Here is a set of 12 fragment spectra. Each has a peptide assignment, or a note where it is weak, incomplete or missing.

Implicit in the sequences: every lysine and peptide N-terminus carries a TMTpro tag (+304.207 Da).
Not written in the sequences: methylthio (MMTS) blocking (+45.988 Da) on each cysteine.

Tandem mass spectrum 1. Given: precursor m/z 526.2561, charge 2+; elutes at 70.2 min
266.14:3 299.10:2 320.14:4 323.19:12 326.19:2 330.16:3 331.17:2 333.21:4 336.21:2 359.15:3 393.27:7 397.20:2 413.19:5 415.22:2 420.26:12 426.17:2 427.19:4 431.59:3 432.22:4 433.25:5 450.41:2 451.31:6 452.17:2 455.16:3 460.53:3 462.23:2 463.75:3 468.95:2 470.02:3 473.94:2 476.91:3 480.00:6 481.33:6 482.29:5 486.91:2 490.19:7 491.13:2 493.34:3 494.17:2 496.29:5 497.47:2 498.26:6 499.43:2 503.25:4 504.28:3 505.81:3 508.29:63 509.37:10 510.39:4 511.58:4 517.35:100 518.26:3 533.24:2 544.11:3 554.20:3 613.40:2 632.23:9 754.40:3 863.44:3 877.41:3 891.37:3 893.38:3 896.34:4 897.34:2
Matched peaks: none made
Best candidate: no reliable match

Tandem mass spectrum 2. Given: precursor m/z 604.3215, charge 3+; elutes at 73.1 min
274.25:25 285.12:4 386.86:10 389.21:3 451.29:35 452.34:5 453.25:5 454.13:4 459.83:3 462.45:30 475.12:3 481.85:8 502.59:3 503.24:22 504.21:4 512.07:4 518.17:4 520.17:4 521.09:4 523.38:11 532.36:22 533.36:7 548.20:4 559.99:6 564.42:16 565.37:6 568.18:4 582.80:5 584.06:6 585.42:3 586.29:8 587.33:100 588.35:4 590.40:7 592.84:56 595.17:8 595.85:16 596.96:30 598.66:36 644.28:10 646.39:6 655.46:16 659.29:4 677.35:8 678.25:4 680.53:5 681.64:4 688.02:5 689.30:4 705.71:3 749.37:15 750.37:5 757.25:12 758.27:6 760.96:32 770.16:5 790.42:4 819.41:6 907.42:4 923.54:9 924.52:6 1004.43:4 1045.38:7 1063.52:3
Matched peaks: none made
Best candidate: no peptide assigned

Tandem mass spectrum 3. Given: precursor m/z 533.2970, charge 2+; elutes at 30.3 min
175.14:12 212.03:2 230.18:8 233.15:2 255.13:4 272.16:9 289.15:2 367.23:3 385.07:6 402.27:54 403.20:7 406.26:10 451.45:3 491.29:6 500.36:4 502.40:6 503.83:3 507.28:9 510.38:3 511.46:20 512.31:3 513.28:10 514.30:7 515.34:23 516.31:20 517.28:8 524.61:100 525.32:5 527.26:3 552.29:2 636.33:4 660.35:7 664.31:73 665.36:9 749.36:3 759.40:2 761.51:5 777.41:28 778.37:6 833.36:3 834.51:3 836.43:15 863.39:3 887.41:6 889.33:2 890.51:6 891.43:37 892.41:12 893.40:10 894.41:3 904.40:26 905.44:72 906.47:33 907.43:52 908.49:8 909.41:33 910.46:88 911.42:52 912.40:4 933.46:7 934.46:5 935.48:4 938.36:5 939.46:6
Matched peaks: none made
Best candidate: no reliable match

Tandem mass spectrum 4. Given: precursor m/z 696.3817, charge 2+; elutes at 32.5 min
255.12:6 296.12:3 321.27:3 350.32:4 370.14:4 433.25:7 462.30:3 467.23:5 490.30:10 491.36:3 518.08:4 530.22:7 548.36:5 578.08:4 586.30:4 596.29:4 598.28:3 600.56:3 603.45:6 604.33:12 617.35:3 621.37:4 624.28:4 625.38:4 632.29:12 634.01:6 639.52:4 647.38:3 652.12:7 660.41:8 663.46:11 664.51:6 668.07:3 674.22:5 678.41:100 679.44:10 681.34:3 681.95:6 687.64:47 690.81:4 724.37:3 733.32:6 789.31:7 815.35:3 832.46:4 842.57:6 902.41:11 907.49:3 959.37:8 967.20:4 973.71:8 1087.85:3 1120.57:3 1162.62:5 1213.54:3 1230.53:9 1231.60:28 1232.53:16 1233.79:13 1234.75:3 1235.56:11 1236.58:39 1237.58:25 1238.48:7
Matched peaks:
548.36: y6
789.31: y9 +GPS
902.41: y10 +L
959.37: y11 +G
433.25: b1 +Q
490.30: b2 +G
603.45: b3 +L
660.41: b4 +G
530.22: y6-H2O
617.35: y7-H2O
586.30: b3-NH3
462.30: a2
632.29: a4
687.64: parent-H2O++
Best candidate: QGLGPSGTSGAR (confidence 80%)

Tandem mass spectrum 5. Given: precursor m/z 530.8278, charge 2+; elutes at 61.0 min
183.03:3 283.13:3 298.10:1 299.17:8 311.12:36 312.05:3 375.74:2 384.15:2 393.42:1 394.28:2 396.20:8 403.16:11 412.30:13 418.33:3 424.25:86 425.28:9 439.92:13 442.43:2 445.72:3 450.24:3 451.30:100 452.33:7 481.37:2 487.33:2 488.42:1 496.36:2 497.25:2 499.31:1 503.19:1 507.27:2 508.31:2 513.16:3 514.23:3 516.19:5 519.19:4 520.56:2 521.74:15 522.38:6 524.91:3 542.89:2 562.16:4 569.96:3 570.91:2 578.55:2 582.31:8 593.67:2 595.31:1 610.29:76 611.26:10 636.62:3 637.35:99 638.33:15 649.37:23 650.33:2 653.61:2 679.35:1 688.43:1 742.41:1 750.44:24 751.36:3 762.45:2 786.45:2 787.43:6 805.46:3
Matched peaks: none made
Best candidate: not identified

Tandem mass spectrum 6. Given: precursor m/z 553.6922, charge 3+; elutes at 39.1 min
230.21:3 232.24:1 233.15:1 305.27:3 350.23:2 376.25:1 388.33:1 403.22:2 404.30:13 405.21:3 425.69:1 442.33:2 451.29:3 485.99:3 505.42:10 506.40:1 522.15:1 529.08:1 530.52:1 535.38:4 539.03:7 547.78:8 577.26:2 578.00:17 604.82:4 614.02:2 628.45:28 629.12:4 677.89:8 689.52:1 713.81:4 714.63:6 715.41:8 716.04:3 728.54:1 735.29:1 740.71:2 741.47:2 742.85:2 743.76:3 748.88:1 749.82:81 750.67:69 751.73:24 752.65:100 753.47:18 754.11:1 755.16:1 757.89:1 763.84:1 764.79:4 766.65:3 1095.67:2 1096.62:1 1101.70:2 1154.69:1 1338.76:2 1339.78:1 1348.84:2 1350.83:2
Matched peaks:
451.29: y1 +K
578.00: y5++
628.45: y6++ +T
404.30: b1 +V
505.42: b2 +T
604.82: b6++
547.78: parent-H2O+++
405.21: b1 isotope
506.40: b2 isotope
Best candidate: VTAAEKK (confidence 75%)

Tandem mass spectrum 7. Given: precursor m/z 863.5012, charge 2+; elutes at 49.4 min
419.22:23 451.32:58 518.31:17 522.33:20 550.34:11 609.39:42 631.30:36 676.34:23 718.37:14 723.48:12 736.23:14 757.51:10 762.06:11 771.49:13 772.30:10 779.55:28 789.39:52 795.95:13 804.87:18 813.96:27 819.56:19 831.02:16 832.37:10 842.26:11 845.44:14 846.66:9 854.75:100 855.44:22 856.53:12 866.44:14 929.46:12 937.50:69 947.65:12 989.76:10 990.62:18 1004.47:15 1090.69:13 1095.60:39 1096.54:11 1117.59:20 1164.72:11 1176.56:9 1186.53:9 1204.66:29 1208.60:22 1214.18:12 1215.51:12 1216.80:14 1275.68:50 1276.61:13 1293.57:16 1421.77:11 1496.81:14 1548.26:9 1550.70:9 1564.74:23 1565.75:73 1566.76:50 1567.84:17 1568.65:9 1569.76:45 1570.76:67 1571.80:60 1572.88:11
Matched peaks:
451.32: y1 +K
522.33: y2 +A
609.39: y3 +S
779.55: y5 +GI
866.44: y6 +S
937.50: y7 +A
1164.72: y9 +NI
676.34: b3 +QEN
789.39: b4 +I
1004.47: b7 +ASG
1117.59: b8 +I
1204.66: b9 +S
1275.68: b10 +A
771.49: b4-H2O
929.46: b6-H2O
1186.53: b9-H2O
854.75: parent-H2O++
1276.61: b10 isotope
Best candidate: QENIASGISAK (confidence 98%)

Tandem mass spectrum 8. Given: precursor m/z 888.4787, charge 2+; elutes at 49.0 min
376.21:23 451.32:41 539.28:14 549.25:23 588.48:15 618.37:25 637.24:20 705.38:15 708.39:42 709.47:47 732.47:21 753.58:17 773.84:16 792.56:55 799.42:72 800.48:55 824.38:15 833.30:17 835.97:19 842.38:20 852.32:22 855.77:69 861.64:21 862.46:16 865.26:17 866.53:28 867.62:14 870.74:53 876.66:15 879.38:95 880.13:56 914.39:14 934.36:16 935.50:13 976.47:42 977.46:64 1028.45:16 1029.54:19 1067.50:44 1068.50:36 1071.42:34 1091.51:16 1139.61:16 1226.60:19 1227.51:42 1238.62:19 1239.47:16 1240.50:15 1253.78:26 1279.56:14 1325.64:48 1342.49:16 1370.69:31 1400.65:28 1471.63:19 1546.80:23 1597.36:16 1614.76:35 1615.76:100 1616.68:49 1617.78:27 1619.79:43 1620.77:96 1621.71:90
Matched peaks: none made
Best candidate: unknown

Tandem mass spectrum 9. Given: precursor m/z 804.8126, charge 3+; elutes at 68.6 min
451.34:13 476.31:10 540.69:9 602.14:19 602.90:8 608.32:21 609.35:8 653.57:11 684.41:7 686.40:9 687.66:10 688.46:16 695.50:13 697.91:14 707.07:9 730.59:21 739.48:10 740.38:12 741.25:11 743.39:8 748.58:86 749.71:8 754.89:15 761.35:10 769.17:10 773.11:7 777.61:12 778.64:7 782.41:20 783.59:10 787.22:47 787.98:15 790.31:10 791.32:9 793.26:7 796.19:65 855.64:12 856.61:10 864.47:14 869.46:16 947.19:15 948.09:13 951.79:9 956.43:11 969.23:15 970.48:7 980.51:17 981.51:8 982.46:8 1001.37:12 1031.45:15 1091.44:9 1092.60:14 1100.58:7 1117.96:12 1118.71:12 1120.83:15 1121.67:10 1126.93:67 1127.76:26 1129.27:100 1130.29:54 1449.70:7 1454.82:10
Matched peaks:
451.34: y1 +K
864.47: y10++
969.23: y12++ +PI
684.41: y13+++ +N
476.31: b2 +GN
686.40: b4 +PI
743.39: b5 +G
Best candidate: GNPIGLNMLSNNKK (confidence 70%)

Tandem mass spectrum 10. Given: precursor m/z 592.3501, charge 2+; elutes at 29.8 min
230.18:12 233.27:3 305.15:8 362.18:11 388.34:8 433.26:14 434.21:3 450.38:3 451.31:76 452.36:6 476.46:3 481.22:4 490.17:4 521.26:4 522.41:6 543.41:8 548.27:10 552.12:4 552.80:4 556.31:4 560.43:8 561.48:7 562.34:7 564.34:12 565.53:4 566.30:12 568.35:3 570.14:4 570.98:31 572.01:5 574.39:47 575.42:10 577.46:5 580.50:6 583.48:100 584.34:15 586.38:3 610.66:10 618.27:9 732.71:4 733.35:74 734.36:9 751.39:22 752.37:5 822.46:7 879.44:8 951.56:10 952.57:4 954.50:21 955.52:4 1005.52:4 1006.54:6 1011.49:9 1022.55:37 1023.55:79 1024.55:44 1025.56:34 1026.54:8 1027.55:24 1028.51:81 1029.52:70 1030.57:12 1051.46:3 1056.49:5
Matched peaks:
451.31: y1 +K
751.39: y5
822.46: y6 +A
362.18: b1 +G
433.26: b2 +A
490.17: b3 +G
733.35: b6 +EGG
548.27: y3-NH3
583.48: parent-H2O++
452.36: y1 isotope
752.37: y5 isotope
Best candidate: GAGEGGK (confidence 30%)

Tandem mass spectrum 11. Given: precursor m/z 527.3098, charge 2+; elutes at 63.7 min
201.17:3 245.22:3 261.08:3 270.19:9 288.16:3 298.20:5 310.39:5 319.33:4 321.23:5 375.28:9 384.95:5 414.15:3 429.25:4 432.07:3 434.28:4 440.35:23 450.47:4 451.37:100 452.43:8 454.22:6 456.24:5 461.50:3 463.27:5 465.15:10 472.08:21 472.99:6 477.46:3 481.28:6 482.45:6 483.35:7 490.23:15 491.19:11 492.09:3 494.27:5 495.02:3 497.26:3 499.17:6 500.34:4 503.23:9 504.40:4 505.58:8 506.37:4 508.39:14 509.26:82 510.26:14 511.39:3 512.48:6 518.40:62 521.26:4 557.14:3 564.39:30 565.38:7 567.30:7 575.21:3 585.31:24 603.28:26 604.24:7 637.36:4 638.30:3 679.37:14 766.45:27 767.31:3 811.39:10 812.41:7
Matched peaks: none made
Best candidate: unidentified

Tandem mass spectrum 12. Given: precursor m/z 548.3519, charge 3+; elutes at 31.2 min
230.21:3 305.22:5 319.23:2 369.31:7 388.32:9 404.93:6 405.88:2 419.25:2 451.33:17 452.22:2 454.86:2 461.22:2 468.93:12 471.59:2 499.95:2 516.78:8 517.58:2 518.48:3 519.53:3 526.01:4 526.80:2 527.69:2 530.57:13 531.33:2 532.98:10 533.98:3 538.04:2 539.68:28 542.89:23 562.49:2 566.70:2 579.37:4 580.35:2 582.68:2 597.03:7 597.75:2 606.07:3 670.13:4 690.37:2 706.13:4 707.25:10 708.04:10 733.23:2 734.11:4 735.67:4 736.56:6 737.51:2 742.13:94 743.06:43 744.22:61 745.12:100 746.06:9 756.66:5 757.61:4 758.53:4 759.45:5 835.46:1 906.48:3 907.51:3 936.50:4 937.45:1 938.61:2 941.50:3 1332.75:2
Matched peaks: none made
Best candidate: no peptide assigned

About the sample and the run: Derived from Homo sapiens. Streptavidin pull-down of biotinylated proteins, on-bead LysC/trypsin digestion, TMTpro 16-plex labelling, high-pH reversed-phase fractionation into 5 fractions; nanoLC C18 on Orbitrap Fusion Lumos, SPS-MS3 reporter quantitation. Conditions of this sample: strain: neuroblastoma cell line expressing inducible ALK-BirA*; material: cells; extract: streptavidin pull-down of biotinylated proteins. The proteins had been digested by trypsin. The mass spectrometer used was Orbitrap Fusion Lumos, with CID as the fragmentation method. Fragments were measured at unit resolution, so match them within 0.5 m/z.